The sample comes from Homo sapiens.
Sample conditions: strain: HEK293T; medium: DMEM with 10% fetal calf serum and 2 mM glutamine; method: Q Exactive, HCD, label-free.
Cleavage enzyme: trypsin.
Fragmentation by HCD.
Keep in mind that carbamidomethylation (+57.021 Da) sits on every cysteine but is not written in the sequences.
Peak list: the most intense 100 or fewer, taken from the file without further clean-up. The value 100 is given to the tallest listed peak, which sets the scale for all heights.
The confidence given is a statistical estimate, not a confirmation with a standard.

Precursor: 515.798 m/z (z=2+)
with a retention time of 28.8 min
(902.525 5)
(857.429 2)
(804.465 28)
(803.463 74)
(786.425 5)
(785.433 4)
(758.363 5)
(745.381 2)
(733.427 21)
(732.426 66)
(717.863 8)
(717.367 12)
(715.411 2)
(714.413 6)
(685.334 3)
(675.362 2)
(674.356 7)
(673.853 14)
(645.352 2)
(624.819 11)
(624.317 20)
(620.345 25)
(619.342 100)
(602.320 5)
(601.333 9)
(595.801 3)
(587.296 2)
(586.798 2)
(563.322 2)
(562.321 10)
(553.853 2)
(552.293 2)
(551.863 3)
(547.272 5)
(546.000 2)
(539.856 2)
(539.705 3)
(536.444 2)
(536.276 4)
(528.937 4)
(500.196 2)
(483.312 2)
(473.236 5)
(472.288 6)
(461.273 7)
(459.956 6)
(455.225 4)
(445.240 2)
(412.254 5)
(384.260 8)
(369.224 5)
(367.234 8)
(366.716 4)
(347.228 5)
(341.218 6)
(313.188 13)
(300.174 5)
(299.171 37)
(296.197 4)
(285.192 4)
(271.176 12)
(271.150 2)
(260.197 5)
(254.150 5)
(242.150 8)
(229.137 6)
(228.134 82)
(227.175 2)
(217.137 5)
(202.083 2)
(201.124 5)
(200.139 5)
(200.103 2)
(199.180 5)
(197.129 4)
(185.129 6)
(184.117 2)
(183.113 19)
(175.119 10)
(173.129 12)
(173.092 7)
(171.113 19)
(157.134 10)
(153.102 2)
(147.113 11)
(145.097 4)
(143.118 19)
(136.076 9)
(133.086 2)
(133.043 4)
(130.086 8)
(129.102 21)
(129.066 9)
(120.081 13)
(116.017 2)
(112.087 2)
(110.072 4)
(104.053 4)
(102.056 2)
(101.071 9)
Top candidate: GAVALGTNSLK
ID confidence: very strong, 99%
Modifications: none; Formula: C44H79N13O15; Matched intensity: 71%; Bond coverage: 9 of 10; Protein match: Nck-associated protein 5-like (NCKAP5L, Q9HCH0); Position in protein: 727-737; Organism: Homo sapiens; Precursor neutral mass: 1029.581 Da; Residues the ladder does not order: G1-A2
Peak labels: a2 101.071, b2 129.066, y1-H2O 129.102, y1-NH3 130.086, int AV-CO 143.118, y1 147.113, int AL-CO 157.134, int AV 171.113, int SL-CO 173.129, int SL-H2O 183.113, int SL-H2O 13C 184.117, int AL 185.129, a3 200.139, int SL 201.124, int NS 202.083, b3 228.134, b3 13C 229.137, int AVA 242.150, y2 260.197, a4 271.176, b4 299.171, b4 13C 300.174, int VALG 341.218, y3 347.228, y7^2 366.716, a5 384.260, b5 412.254, y4 461.273, y5 562.321, y5 13C 563.322, y6-H2O 601.333, y6-NH3 602.320, y6 619.342, y6 13C 620.345, y7-H2O 714.413, y7-H2O 13C 715.411, y7 732.426, y7 13C 733.427, y8 803.463, y8 13C 804.465, y9 902.525